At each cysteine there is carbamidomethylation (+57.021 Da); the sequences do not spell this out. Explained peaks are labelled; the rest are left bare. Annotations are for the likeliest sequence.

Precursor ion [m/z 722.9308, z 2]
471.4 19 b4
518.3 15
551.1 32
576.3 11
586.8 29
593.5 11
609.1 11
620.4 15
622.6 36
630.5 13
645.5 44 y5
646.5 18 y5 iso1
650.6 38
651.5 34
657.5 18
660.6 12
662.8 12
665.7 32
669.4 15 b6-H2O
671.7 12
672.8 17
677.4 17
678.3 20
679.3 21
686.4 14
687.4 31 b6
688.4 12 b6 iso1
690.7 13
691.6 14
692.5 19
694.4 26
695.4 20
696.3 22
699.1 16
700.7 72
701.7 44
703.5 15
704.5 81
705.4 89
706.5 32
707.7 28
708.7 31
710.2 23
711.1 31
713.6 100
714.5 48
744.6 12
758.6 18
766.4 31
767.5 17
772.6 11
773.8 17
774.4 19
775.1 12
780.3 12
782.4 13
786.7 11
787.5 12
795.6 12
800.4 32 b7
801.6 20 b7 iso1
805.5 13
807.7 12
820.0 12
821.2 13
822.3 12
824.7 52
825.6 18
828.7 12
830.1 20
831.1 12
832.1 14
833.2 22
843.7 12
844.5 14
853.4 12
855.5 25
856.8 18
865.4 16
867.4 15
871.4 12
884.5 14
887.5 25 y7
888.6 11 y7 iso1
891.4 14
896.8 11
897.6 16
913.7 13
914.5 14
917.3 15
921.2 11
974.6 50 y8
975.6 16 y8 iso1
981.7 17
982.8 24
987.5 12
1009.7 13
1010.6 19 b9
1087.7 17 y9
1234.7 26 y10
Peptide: PIFLSEIPLLFR
Reliability: high, 99%
PTMs: none
Elemental formula: C72H113N15O16
Mass error: -1.3 ppm
Intensity explained: 16%
Backbone bonds with an ion: 7 of 11
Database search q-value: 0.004
Precursor neutral mass: 1443.847 Da
Specificity: one end was not made by the enzyme
Residues the ladder does not order: P1-I2, P8-L9, L10-R12

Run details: Sample source (organism): Magallana gigas. The sample: material: gill mitochondria; extract: phosphoprotein-enriched mitochondrial proteins. Proteolysis was carried out with trypsin. The fragmentation method was CID. MS2 resolution: low (0.5 m/z tolerance).